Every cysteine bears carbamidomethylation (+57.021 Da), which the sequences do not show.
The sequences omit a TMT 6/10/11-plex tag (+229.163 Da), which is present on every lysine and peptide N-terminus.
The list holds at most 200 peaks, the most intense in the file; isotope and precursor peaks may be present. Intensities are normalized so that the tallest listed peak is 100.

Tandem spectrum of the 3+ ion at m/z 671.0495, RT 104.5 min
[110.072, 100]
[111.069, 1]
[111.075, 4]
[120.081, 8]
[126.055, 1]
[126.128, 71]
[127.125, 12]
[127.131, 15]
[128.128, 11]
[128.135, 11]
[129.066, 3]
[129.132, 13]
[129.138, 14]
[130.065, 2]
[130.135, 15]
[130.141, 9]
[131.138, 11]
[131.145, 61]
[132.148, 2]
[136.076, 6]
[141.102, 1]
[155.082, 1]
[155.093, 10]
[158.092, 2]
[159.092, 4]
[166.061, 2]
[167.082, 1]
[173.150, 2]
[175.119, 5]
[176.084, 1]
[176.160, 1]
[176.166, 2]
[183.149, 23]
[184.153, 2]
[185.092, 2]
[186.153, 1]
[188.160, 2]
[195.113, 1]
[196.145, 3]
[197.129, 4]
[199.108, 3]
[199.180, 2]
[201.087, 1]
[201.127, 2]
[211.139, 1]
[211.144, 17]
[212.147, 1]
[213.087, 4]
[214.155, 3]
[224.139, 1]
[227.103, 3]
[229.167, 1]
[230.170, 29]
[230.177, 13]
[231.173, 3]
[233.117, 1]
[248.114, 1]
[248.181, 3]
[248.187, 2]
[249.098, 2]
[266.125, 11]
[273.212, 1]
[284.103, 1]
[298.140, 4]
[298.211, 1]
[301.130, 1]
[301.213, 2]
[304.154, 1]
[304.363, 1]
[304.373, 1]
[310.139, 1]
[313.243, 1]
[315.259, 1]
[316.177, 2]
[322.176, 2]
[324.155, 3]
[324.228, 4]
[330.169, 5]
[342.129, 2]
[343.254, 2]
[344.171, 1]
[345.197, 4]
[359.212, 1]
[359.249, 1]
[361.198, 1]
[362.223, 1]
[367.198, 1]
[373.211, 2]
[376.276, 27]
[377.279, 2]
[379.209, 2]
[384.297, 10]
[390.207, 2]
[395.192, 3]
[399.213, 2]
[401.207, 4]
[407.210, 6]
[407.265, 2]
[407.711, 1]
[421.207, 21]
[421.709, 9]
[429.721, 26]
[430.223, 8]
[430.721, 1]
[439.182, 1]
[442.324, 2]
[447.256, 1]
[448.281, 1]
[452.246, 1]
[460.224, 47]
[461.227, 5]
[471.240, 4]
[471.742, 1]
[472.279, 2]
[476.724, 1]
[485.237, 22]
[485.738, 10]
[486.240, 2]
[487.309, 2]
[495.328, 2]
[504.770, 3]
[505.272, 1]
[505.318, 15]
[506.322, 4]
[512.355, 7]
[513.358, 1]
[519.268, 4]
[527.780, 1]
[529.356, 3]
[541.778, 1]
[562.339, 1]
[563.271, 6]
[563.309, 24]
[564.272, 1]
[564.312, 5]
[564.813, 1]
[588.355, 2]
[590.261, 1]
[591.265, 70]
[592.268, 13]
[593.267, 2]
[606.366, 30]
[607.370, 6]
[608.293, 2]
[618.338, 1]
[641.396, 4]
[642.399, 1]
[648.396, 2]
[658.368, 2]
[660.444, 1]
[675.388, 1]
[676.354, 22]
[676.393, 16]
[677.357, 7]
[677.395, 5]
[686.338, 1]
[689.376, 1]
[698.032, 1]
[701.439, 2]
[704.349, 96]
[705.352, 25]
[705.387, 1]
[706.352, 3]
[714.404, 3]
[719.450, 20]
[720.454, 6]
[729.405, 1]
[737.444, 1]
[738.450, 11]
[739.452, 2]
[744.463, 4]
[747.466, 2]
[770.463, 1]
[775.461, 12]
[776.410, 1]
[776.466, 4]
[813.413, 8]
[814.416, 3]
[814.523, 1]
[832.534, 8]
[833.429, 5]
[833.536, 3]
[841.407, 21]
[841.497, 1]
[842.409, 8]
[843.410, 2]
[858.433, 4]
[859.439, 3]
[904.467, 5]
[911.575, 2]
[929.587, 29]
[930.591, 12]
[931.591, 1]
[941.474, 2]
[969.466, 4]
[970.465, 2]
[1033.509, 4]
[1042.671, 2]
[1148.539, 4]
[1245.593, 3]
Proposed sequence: DDMIHQLPLLTEK
How sure: secure
Could also be: none close
PTMs: only the fixed ones; Chemical formula: C84[13C]8H153N19[15N]2O26S; Theoretical neutral mass: 2010.1225 Da; Error: +2.1 ppm; Bond coverage: 12 of 12; Protein: Nuclear pore complex protein Nup205 (NUP205, Q92621); Protein positions: 292-304; Taxon: Homo sapiens; Measured neutral mass: 2010.127 Da; Order not fixed by the main ion series: none
Peaks accounted for:
imm(H): 110.072
imm(H) 13C: 111.075
reporter ion: 126.128
reporter ion: 127.125
reporter ion: 127.131
reporter ion: 128.128
reporter ion: 128.135
reporter ion: 129.132
reporter ion: 129.138
reporter ion: 130.135
reporter ion: 130.141
reporter ion: 131.138
reporter ion: 131.145
reporter ion 13C: 132.148
internal-LP-CO: 183.149
internal-LP-CO 13C: 184.153
internal-LP: 211.144
internal-LP 13C: 212.147
intact tag: 230.170
intact tag 13C: 231.173
internal-HQ: 266.125
internal-LPL: 324.228
b1: 345.197
y1-NH3: 359.249
y1: 376.276
y1 13C: 377.279
internal-IHQ: 379.209
b5(2+): 421.207
b5(2+) 13C: 421.709
b2: 460.224
b2 13C: 461.227
b6-NH3(2+): 476.724
b6(2+): 485.237
b6(2+) 13C: 485.738
b6(2+) 13C2: 486.240
y2-H2O: 487.309
y2: 505.318
y2 13C: 506.322
b7(2+): 541.778
a3: 563.271
a3 13C: 564.272
y3-H2O: 588.355
b3: 591.265
b3 13C: 592.268
b3 13C2: 593.267
y3: 606.366
y3 13C: 607.370
a4: 676.354
a4 13C: 677.357
b4-H2O: 686.338
y4-H2O: 701.439
b4: 704.349
b4 13C: 705.352
b4 13C2: 706.352
y4: 719.450
y4 13C: 720.454
a5: 813.413
a5 13C: 814.416
y5-H2O: 814.523
y5: 832.534
y5 13C: 833.536
b5: 841.407
b5 13C: 842.409
b5 13C2: 843.410
y6-H2O: 911.575
y6: 929.587
y6 13C: 930.591
y6 13C2: 931.591
a6: 941.474
b6: 969.466
b6 13C: 970.465
y7: 1042.671

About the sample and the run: The analysed material came from Homo sapiens. Sample details: run type: fraction series; material: cells; fraction: 4. Proteins were proteolysed with trypsin. Instrument = Q Exactive HF; fragmentation = HCD.